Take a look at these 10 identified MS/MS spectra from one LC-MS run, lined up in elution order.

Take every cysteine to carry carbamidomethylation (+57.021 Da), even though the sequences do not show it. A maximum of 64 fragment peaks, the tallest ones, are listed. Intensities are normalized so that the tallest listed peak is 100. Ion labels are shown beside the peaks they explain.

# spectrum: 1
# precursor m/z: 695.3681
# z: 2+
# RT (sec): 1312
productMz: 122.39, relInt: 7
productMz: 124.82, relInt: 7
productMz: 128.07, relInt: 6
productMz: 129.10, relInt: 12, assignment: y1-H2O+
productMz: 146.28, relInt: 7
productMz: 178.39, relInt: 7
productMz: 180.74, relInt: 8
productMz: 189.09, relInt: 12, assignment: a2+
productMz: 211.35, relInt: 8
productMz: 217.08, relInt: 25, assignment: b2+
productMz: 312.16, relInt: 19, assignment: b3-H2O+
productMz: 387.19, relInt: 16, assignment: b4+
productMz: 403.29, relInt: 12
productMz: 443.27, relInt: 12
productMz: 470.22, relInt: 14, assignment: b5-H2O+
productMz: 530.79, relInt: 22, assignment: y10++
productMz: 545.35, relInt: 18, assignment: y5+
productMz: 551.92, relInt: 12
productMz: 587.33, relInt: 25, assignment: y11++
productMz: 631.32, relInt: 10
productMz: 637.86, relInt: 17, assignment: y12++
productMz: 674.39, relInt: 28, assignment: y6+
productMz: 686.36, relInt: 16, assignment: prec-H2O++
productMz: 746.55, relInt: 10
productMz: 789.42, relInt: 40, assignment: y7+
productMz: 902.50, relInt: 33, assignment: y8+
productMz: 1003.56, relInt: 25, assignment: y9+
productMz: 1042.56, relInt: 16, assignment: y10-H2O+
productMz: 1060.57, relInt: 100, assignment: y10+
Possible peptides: {"DTIGTIDEGGKRK": "high, 99%"}
Elemental formula: C57H100N18O22 | Monoisotopic mass: 1388.7260 Da | Error: -3.1 ppm | Share of listed intensity explained: 81% | Bonds covered: 8 of 12 | Protein's organism: Flavobacterium johnsoniae | Observed mass: 1388.722 Da

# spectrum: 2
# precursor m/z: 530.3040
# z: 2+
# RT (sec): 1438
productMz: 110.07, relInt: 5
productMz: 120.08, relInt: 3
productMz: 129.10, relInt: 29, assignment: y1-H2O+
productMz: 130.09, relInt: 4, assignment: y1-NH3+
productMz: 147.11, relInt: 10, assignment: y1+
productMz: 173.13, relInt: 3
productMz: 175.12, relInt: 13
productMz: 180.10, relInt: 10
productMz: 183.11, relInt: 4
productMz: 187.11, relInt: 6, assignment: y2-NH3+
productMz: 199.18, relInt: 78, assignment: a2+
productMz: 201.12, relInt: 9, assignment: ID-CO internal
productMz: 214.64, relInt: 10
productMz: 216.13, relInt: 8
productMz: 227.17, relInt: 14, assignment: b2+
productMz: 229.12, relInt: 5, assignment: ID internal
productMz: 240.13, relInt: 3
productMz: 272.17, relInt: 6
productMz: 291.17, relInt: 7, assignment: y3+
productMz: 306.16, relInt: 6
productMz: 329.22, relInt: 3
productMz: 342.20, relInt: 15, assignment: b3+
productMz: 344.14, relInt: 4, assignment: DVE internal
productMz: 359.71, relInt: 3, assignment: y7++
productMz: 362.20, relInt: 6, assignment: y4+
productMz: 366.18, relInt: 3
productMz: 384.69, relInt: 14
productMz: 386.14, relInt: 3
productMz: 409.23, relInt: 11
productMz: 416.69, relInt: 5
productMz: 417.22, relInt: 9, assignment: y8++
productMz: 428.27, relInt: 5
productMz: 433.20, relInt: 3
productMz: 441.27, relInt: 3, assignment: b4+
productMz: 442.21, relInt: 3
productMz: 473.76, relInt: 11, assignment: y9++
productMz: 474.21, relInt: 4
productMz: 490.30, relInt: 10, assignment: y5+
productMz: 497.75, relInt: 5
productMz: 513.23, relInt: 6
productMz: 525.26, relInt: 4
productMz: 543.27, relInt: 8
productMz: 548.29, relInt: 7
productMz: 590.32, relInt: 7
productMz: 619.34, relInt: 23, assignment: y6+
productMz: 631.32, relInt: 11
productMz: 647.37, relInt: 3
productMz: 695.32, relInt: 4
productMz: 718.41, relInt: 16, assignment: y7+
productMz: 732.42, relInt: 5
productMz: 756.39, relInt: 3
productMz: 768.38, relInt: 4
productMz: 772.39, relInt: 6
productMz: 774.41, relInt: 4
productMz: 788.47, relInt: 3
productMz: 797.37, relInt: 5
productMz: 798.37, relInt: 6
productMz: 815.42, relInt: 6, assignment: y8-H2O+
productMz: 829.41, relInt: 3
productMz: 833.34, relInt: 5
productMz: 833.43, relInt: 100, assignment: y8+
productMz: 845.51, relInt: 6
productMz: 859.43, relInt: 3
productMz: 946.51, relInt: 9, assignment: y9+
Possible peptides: {"LIDVEKASGK": "high, 99%"}
Elemental formula: C46H82N12O16 | Monoisotopic mass: 1058.5972 Da | Error: -3.5 ppm | Share of listed intensity explained: 61% | Bonds covered: 8 of 9 | Protein's organism: Flavobacterium johnsoniae | Observed mass: 1058.593 Da

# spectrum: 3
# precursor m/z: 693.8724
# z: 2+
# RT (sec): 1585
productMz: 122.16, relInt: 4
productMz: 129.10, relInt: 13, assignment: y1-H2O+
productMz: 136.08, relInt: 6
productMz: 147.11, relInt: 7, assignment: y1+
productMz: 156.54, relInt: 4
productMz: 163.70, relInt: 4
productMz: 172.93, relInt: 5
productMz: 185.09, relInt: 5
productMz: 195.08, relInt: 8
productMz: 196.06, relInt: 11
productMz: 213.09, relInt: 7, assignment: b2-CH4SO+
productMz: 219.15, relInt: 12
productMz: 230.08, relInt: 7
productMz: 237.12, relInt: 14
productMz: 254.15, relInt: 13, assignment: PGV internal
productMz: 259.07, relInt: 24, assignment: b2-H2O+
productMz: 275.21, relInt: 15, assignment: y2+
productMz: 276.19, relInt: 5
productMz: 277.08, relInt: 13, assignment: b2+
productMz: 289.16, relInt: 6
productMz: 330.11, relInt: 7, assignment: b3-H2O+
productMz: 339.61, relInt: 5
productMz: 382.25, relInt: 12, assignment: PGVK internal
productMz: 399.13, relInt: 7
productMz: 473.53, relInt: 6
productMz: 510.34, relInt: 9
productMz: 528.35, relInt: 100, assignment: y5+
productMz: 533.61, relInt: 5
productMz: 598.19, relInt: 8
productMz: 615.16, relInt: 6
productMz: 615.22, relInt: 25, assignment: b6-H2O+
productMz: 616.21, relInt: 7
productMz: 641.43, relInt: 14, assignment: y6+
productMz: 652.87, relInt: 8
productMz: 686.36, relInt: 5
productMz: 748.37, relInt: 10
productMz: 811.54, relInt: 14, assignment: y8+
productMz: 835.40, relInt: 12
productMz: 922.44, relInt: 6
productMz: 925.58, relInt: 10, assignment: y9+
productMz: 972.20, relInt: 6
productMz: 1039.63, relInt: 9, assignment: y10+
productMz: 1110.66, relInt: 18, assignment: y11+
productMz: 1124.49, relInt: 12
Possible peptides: {"EM[Oxidation]ANNGLIPGVKK": "high, 99%"}
Elemental formula: C59H103N17O19S | Monoisotopic mass: 1385.7337 Da | Error: -2.5 ppm | Share of listed intensity explained: 59% | Bonds covered: 8 of 12 | Protein's organism: Flavobacterium johnsoniae | Observed mass: 1385.730 Da
Looks chimeric with: TYDSSSPNFTNR, charge 2, m/z 694.80; its peaks: y2+ 289.16, y6+ 748.37, y7+ 835.40, y8+ 922.44, y10+ 1124.49

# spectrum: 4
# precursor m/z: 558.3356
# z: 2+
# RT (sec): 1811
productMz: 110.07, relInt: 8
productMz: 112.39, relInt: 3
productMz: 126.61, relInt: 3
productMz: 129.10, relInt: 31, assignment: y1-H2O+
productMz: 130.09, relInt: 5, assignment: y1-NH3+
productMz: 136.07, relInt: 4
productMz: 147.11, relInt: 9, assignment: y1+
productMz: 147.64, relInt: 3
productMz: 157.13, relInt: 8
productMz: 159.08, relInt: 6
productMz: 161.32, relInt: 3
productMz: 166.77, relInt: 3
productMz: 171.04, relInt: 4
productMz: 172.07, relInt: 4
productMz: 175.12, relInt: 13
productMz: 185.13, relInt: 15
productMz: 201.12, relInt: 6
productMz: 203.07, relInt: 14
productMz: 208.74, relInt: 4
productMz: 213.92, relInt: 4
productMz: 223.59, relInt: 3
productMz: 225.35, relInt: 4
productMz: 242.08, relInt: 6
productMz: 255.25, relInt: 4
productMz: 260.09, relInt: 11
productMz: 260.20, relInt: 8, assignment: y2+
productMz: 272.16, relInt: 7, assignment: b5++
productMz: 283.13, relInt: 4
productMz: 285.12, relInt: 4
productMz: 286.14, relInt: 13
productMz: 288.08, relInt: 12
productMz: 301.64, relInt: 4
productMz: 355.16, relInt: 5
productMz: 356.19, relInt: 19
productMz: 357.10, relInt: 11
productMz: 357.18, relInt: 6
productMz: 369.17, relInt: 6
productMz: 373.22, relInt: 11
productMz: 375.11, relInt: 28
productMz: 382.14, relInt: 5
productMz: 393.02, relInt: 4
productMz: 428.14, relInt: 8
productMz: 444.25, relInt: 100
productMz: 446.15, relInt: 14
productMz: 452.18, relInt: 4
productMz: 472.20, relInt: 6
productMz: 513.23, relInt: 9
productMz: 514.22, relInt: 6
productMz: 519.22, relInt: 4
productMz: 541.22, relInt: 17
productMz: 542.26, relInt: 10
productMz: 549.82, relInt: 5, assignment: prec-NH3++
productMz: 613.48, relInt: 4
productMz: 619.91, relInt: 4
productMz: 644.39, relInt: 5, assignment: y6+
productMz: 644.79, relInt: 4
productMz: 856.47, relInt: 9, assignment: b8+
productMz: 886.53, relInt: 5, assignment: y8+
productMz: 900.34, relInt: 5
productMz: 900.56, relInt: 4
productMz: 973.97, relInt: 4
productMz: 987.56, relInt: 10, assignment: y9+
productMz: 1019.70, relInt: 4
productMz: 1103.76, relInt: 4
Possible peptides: {"KTELAAIELK": "fairly high, 90%"}
Elemental formula: C50H90N12O16 | Monoisotopic mass: 1114.6598 Da | Error: -2.8 ppm | Share of listed intensity explained: 16% | Bonds covered: 6 of 9 | Protein's organism: Flavobacterium johnsoniae | Observed mass: 1114.657 Da

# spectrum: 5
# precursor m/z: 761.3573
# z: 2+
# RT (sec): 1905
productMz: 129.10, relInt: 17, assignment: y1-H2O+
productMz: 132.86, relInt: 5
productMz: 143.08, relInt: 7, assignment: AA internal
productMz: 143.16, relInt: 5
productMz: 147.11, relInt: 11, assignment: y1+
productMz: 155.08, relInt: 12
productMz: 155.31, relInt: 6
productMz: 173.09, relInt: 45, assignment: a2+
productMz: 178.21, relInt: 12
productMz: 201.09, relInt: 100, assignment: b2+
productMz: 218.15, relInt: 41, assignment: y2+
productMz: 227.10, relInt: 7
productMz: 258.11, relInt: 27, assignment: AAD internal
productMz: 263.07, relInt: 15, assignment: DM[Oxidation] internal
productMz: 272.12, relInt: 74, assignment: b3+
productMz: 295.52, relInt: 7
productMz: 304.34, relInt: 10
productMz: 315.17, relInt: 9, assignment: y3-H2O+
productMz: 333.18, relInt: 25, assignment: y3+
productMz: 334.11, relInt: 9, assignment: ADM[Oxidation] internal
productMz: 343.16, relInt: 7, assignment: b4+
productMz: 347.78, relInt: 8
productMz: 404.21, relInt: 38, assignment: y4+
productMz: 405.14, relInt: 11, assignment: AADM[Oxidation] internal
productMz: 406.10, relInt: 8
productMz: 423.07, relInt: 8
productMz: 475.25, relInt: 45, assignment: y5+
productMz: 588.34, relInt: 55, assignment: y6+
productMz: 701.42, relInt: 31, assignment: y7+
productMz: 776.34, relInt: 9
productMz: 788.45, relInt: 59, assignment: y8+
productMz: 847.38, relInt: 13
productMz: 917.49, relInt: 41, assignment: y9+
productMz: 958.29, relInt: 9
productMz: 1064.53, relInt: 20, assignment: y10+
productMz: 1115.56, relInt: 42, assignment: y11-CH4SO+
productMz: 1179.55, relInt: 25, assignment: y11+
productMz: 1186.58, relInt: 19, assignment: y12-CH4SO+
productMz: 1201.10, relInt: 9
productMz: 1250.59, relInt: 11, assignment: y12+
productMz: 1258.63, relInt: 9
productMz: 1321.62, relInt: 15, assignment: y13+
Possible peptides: {"AEAADM[Oxidation]ESILAADAK": "high, 99%"}
Elemental formula: C62H104N16O26S | Monoisotopic mass: 1520.7028 Da | Error: -1.8 ppm | Share of listed intensity explained: 85% | Bonds covered: 13 of 14 | Protein's organism: Flavobacterium johnsoniae | Observed mass: 1520.700 Da

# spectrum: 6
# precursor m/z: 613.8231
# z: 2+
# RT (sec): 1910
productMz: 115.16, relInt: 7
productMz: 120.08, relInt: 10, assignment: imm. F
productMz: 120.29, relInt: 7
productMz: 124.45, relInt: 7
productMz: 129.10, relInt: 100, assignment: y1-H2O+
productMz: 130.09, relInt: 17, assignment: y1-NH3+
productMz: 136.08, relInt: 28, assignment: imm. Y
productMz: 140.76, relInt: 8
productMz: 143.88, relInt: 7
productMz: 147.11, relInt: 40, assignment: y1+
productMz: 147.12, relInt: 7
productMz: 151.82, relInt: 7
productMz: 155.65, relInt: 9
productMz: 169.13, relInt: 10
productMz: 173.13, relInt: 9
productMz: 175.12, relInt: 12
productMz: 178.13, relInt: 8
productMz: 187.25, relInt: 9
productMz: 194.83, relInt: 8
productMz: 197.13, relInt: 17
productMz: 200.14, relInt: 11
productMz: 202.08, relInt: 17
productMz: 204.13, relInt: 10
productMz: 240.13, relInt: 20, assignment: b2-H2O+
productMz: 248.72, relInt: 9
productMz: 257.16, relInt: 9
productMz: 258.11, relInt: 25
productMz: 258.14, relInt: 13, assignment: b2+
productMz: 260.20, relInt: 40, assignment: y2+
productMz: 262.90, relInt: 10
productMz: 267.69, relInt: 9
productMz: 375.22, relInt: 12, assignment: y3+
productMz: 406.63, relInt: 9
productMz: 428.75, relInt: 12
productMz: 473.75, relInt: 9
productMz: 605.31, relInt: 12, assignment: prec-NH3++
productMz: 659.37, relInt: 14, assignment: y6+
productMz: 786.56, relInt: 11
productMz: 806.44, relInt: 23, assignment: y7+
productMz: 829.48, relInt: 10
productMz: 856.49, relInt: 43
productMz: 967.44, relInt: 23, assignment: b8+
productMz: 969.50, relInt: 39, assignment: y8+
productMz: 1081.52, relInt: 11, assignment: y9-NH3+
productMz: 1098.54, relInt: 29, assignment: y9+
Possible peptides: {"KEYFGNIDLK": "high, 99%"}
Elemental formula: C57H87N13O17 | Monoisotopic mass: 1225.6343 Da | Error: -2.2 ppm | Share of listed intensity explained: 57% | Bonds covered: 7 of 9 | Protein's organism: Flavobacterium johnsoniae | Observed mass: 1225.632 Da

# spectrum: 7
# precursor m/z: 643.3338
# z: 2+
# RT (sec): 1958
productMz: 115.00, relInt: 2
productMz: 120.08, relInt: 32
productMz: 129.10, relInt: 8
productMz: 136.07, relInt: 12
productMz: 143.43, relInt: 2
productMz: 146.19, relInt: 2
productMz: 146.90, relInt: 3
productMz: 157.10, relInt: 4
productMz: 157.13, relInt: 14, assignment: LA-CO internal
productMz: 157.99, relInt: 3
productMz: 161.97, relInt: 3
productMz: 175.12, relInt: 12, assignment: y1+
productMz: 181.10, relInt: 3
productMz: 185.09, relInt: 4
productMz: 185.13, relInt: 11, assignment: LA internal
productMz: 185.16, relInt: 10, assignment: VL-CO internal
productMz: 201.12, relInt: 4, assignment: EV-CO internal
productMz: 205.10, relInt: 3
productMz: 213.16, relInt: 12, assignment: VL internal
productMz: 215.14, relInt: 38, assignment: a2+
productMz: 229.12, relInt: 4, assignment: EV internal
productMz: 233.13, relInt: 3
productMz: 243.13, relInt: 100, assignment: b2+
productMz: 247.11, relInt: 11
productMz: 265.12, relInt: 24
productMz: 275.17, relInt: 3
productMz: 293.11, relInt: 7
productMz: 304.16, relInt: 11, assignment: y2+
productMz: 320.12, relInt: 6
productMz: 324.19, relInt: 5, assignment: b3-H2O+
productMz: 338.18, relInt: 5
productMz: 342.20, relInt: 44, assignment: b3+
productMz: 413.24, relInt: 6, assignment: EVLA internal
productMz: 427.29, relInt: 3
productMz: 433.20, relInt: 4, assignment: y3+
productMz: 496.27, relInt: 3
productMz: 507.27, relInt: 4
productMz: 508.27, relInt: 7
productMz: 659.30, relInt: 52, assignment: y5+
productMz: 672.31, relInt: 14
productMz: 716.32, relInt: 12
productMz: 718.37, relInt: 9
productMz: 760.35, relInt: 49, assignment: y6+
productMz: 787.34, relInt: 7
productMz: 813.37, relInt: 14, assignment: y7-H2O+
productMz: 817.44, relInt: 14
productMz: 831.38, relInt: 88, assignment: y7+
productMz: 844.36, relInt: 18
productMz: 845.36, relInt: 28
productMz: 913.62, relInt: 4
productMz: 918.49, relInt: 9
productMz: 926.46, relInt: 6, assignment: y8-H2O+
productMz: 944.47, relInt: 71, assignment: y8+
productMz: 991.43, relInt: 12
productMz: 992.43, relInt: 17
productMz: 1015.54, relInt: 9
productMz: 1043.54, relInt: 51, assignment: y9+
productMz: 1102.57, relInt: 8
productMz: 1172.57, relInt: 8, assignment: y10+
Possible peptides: {"IEVLATPEEER": "high, 99%"}
Elemental formula: C55H92N14O21 | Monoisotopic mass: 1284.6561 Da | Error: -2.4 ppm | Share of listed intensity explained: 66% | Bonds covered: 9 of 10 | Protein's organism: Flavobacterium johnsoniae | Observed mass: 1284.653 Da

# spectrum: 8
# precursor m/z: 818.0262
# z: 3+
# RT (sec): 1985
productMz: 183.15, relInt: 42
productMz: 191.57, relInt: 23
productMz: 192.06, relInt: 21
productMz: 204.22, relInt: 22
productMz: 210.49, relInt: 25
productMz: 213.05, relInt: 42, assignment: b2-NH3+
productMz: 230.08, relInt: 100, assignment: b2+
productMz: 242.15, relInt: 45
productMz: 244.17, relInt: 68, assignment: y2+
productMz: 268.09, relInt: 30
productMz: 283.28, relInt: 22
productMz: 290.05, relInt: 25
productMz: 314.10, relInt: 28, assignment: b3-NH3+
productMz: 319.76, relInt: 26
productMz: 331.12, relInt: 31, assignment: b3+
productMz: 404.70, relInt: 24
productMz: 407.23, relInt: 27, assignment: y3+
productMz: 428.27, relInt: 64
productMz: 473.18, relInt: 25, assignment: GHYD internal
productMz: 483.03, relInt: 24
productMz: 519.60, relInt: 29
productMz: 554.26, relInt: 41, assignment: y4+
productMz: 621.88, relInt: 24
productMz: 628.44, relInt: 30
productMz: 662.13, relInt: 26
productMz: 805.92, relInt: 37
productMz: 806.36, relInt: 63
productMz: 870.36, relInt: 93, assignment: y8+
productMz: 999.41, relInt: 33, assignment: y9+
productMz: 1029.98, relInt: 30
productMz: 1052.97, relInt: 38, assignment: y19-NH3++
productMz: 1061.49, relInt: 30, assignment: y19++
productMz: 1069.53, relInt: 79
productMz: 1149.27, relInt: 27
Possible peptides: {"NDTPIIGHYDVNNEGSGDM[Oxidation]YPK": "fairly high, 90%"}
Elemental formula: C104H154N28O39S | Monoisotopic mass: 2451.0649 Da | Error: -3.3 ppm | Share of listed intensity explained: 43% | Bonds covered: 7 of 21 | Protein's organism: Flavobacterium johnsoniae | Observed mass: 2451.057 Da

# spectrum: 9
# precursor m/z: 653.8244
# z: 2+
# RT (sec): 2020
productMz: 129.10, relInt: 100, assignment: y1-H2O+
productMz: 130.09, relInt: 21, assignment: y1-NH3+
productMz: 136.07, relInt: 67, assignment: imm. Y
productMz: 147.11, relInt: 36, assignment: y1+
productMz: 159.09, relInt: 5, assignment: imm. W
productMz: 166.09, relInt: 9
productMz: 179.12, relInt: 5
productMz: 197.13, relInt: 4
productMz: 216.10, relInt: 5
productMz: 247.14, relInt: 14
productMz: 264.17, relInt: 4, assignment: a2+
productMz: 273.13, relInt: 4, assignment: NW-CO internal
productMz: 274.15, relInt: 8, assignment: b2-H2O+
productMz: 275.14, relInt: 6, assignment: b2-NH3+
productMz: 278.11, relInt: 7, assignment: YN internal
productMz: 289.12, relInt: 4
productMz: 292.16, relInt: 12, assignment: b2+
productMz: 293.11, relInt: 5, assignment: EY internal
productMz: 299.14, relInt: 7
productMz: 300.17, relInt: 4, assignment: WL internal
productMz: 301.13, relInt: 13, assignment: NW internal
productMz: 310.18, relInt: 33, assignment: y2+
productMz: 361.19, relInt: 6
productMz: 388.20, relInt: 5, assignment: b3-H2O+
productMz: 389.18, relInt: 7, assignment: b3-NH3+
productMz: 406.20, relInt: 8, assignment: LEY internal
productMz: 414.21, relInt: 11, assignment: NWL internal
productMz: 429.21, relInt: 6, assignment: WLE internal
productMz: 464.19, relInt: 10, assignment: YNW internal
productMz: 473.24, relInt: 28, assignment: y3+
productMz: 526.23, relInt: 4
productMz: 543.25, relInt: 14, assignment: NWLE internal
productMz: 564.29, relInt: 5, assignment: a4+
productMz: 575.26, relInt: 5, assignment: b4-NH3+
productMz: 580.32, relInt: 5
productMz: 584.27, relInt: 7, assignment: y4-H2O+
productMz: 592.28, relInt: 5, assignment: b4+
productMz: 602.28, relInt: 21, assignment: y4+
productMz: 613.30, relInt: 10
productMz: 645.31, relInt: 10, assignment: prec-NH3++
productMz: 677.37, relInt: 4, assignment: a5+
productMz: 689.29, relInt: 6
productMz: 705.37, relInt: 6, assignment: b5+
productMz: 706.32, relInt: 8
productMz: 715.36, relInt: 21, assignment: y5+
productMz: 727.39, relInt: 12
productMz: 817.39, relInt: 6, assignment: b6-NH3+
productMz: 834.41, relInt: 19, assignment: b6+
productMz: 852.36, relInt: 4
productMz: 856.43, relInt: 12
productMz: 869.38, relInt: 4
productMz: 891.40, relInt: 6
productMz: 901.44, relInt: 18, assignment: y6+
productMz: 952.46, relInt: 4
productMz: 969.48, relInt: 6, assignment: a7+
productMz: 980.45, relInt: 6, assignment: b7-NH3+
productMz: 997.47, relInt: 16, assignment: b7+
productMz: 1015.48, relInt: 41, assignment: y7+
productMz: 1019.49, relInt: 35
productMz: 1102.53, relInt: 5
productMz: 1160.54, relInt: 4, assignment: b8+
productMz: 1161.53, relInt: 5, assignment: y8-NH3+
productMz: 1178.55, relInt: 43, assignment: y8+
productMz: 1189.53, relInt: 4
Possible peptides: {"KYNWLEYYK": "high, 99%"}
Elemental formula: C65H87N13O16 | Monoisotopic mass: 1305.6394 Da | Error: -3.9 ppm | Share of listed intensity explained: 79% | Bonds covered: 8 of 8 | Protein's organism: Flavobacterium johnsoniae | Observed mass: 1305.634 Da

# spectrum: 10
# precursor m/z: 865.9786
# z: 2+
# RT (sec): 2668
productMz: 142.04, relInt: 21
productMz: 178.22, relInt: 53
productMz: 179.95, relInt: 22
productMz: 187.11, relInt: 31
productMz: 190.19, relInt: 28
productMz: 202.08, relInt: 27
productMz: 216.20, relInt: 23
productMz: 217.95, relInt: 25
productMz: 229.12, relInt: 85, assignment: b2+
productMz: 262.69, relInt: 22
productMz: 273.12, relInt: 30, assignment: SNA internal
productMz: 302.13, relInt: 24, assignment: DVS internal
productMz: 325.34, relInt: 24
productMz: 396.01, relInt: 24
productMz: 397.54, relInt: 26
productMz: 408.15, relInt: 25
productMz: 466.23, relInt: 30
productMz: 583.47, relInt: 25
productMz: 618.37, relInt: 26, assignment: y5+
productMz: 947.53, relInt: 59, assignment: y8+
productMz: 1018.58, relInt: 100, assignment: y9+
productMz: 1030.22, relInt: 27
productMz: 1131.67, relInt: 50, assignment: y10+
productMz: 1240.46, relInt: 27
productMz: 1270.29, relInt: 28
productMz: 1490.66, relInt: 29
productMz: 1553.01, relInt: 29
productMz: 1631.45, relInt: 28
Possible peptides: {"IDVSNALATVETKLEK": "fairly high, 90%"}
Elemental formula: C75H131N19O27 | Monoisotopic mass: 1729.9462 Da | Error: -2.0 ppm | Share of listed intensity explained: 39% | Bonds covered: 5 of 15 | Protein's organism: Flavobacterium johnsoniae | Observed mass: 1729.943 Da

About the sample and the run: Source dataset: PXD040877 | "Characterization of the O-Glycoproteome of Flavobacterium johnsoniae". This sample is of Flavobacterium johnsoniae UW101 origin. The sample: strain: UW101; extract: SDS-PAGE gel bands, trypsin digest. Enzymatic digestion was performed using trypsin. Spectrometer: Orbitrap Fusion Lumos.